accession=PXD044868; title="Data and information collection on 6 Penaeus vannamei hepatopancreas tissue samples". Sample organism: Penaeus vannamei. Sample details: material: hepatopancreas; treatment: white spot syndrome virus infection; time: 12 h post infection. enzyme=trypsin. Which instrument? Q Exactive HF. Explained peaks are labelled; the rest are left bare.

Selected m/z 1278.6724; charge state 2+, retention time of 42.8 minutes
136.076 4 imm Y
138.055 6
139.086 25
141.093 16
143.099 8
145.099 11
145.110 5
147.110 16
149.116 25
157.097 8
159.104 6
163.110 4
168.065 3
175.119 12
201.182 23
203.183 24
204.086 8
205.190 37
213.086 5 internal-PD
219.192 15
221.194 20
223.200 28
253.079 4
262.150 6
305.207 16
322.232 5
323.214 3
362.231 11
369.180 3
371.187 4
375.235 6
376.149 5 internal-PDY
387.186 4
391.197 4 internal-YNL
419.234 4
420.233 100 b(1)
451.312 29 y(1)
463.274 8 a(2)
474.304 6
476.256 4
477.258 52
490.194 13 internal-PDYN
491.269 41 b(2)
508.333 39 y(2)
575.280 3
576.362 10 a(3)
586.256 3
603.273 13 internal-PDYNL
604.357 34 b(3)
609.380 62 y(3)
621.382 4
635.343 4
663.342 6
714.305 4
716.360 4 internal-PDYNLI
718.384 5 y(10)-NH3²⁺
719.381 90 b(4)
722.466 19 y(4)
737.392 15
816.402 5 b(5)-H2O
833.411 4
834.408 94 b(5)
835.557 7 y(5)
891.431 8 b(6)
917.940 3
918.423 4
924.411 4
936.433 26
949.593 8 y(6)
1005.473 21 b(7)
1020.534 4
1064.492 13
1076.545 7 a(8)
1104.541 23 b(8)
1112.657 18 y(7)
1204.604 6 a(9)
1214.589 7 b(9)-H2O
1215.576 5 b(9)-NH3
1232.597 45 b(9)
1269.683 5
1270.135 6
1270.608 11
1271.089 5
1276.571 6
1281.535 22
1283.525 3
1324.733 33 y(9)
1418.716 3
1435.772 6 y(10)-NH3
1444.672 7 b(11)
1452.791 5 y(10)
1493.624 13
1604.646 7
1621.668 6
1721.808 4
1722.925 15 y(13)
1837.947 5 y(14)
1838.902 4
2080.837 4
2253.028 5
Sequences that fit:
* (+304.21)-DALDN(+0.98)GNVQPDYNLITGK(+304.21) - 0.99
Modified residues: an iTRAQ 8-plex tag on the N-terminus, deamidation on N5 and an iTRAQ 8-plex tag on K18; Calculated mass: 2555.3329 Da; Precursor mass error: -1.0 ppm; Bonds covered: 16 of 17; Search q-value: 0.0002; Protein: Xanthine dehydrogenase (C7M84_013571, A0A3R7NW33); Position in protein: 647-664; Species: Penaeus vannamei; Precursor neutral mass: 2555.330 Da; Order not shown by the fragments: P10-D11